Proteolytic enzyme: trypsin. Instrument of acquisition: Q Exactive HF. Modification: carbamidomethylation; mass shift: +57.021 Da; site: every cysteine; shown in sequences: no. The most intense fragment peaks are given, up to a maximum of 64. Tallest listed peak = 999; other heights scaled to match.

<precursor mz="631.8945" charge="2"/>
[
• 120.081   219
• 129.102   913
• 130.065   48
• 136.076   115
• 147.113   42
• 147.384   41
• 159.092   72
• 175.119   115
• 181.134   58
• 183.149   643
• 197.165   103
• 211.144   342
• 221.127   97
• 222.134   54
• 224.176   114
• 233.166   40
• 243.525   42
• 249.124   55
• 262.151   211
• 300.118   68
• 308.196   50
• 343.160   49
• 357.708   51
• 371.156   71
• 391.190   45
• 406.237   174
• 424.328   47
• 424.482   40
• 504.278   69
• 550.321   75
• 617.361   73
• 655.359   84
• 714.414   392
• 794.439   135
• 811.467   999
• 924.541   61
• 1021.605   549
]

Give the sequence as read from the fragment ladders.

The precursor sits at m/z 631.8945 with charge 2+, so the neutral mass is 1261.774 Da.

y series, read from the C-terminus, beginning at water plus a proton (19.018):
y1 175.119: +156.101 = R
y2 262.151: +87.032 = S
y3 391.190: +129.039 = E
y4 504.278: +113.088 = L/I
y5 617.361: +113.083 = L/I
y6 714.414: +97.053 = P
y7 811.467: +97.053 = P
y9 1021.605: +210.138 = tentatively L/I + P, order unknown
Last y ion to MH+: 241.18 = tentatively K + L/I, order unknown

What the steps support is (241.18 Da)(210.138 Da)PPLLESR; they leave the rest open. I and L are not distinguished.

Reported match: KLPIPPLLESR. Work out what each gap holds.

241.18 = KL (calculated 241.179)
210.138 = PI (calculated 210.137)
Its calculated mass is 1261.776 Da, and the precursor gives 1261.774.

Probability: 0.99
Peak identities: 175.119 -> y1, 183.149 -> internal LP-CO, 211.144 -> internal LP, 224.176 -> b2-H2O, 262.151 -> y2, 308.196 -> internal PIP, 357.708 -> y6++, 391.190 -> y3, 406.237 -> y7++, 504.278 -> y4, 550.321 -> internal PPLLE, 617.361 -> y5, 714.414 -> y6, 794.439 -> y7-NH3, 811.467 -> y7, 1021.605 -> y9